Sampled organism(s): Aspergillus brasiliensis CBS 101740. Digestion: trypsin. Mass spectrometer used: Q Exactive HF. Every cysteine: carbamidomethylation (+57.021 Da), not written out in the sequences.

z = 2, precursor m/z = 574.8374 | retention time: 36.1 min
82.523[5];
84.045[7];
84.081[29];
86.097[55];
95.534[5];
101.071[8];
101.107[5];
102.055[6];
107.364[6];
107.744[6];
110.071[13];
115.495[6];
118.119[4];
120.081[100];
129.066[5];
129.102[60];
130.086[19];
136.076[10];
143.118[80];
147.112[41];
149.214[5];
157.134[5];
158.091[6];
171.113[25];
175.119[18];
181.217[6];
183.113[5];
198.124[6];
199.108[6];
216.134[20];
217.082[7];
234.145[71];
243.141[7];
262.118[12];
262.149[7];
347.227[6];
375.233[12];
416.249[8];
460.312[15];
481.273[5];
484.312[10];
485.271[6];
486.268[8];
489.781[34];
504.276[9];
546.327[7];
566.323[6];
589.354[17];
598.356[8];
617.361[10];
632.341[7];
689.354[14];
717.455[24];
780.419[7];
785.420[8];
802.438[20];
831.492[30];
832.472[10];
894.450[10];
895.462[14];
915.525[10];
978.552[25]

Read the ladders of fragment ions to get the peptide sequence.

The precursor's neutral mass is 1147.660 Da, given m/z 574.8374 and charge 2+.

Reading the y ions from the C-terminus, with water plus a proton (19.018) as the start:
y1 147.112: +128.094 = K
y2 234.145: +87.033 = S
y3 347.227: +113.082 = L/I
y4 460.312: +113.085 = L/I
y5 589.354: +129.042 = E
y6 717.455: +128.101 = K
y7 831.492: +114.037 = N
y8 978.552: +147.060 = F
Delta mass, final y ion to intact peptide (MH+): 170.12 = a gap, perhaps A + V, or G + L/I

Reading from the N-terminal end, the b series starts at a proton (1.007):
b2 171.113: +170.106 = a gap, perhaps A + V, or G + L/I
b 689.354: +518.241 = residues left unassigned
b 802.438: +113.084 = L/I
b 915.525: +113.087 = L/I
The last b ion falls 215.13 short of MH+ minus water, which corresponds to a gap, perhaps K + S

Together the steps give <170.106>FNKELLSK, with each open stretch written as its mass. L = Leu or Ile.

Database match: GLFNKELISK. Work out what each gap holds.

- GL: calculated 170.106, observed 170.106
Its calculated mass is 1147.660 Da, and the precursor gives 1147.660.

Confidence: 99%
Interpreted peaks:
147.112 → y1
234.145 → y2
347.227 → y3
460.312 → y4
589.354 → y5
717.455 → y6
831.492 → y7
416.249 → y7²⁺
978.552 → y8
489.781 → y8²⁺
546.327 → y9²⁺
171.113 → b2
689.354 → b6
802.438 → b7
915.525 → b8
129.102 → y1-H2O
130.086 → y1-NH3
216.134 → y2-H2O
481.273 → y8-NH3²⁺
785.420 → b7-NH3
143.118 → a2
566.323 → prec-NH3²⁺
262.118 → internal-FN
484.312 → internal-KELI
485.271 → internal-NKEL
84.045 → immonium E-H2O
84.081 → immonium K-NH3
86.097 → immonium L/I
101.107 → immonium K
102.055 → immonium E
120.081 → immonium F